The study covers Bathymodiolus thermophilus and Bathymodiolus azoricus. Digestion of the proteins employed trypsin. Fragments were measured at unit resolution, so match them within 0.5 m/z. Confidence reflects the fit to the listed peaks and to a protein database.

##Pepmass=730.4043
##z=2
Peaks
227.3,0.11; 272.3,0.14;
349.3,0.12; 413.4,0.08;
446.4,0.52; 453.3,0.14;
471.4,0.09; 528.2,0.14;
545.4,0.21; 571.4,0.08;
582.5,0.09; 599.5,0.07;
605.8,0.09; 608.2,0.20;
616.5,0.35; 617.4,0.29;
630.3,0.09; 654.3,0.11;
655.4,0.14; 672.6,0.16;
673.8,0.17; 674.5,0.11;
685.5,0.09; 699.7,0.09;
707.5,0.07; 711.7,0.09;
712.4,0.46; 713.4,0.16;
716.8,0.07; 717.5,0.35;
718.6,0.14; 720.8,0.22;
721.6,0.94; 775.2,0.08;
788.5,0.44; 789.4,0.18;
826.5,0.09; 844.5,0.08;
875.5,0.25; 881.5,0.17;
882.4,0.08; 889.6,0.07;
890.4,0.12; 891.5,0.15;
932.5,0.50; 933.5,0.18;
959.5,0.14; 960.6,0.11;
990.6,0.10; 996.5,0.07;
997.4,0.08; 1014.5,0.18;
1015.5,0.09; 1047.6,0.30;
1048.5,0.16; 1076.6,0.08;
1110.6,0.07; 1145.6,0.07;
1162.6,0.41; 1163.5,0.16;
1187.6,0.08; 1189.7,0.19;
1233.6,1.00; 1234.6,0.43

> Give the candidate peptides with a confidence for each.
- ILADDGSATAVSVIK | secure

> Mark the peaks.
ion	m/z
y(13)	1233.6
precursor-H2O++	721.6
y(4)	446.4
y(10)	932.5
y(8)	788.5
y(13) M+1	1234.6
y(12)	1162.6
y(7)	717.5
y(6)	616.5
y(11)	1047.6
y(9)	875.5
y(5)	545.4
y(8) M+1	789.4
b(11)	1014.5
y(10) M+1	933.5
y(11) M+1	1048.5
y(12) M+1	1163.5
y(7) M+1	718.6
b(5)	528.2
b(2)	227.3
b(7)-H2O	654.3
b(11) M+1	1015.5
b(4)	413.4
b(9)	844.5
b(11)-H2O	996.5
y(6)-NH3	599.5
y(12)-NH3	1145.6

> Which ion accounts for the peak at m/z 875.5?
The peak at m/z 875.5 is the ion y(9), which here means the last 9 residues (SATAVSVIK), charge 1+.